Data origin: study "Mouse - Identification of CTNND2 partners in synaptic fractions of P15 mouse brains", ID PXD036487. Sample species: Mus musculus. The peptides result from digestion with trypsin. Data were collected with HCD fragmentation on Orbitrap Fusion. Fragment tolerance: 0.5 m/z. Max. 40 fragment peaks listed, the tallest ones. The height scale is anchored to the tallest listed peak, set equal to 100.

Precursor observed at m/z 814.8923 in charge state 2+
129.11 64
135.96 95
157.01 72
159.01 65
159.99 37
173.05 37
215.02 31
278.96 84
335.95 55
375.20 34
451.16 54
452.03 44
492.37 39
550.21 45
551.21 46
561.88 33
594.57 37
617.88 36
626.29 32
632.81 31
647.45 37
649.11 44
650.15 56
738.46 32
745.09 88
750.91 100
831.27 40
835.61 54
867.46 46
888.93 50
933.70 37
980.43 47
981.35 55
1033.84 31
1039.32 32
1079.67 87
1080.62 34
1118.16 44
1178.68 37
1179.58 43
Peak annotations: 129.11 y1-H2O, 135.96 Imm-Y, 173.05 b2, 335.95 b3, 451.16 b4, 550.21 b5, 647.45 y11++, 649.11 b6, 867.46 y7, 980.43 y8, 1079.67 y9, 1080.62 y9 isotope, 1178.68 y10
Peptide: GDYDVVINDYEKAK - 90%
Error: -1.8 ppm | Explained intensity: 35% | Bonds covered: 6 of 13 | Organism: Mus musculus | Measured neutral mass: 1627.770 Da | Order taken from the database: G1-D2, N8-K14